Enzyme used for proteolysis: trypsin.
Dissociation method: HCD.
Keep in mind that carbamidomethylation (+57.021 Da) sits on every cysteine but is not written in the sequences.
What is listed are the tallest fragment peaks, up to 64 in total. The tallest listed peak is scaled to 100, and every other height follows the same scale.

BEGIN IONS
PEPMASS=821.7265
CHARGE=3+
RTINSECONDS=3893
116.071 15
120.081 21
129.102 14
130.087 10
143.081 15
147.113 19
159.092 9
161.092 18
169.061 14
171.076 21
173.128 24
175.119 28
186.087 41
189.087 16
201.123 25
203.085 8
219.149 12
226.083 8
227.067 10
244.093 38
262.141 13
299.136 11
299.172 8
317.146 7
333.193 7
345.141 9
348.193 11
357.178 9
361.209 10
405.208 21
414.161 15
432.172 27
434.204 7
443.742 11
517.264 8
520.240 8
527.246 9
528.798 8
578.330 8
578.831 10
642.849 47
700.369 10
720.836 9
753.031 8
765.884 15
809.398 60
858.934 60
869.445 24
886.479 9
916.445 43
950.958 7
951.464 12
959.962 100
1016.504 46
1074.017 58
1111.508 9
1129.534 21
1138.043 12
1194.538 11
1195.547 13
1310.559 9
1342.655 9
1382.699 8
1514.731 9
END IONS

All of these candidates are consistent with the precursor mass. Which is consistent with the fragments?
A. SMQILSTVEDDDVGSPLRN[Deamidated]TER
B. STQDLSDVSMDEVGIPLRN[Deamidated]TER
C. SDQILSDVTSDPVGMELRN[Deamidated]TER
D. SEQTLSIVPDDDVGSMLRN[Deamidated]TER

B.

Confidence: 99%
Fragment annotation:
161.092,a2
171.076,b2-H2O
173.128,int(LS-CO)
175.119,y1
189.087,b2
201.123,int(LS)
244.093,int(QD)
299.136,b3-H2O
317.146,b3
345.141,int(TQD)
357.178,int(QDL)
405.208,y3
414.161,b4-H2O
432.172,b4
443.742,y7++
520.240,y4
527.246,b5-H2O
528.798,y9++
578.330,y10++
578.831,y10++ iso1
642.849,y11++
700.369,y12++
765.884,y13++
809.398,y14++
858.934,y15++
869.445,y7-NH3
886.479,y7
916.445,y16++
950.958,y17-H2O++
951.464,y17-H2O++ iso1
959.962,y17++
1016.504,y18++
1074.017,y19++
1129.534,y20-NH3++
1138.043,y20++
1382.699,y12-NH3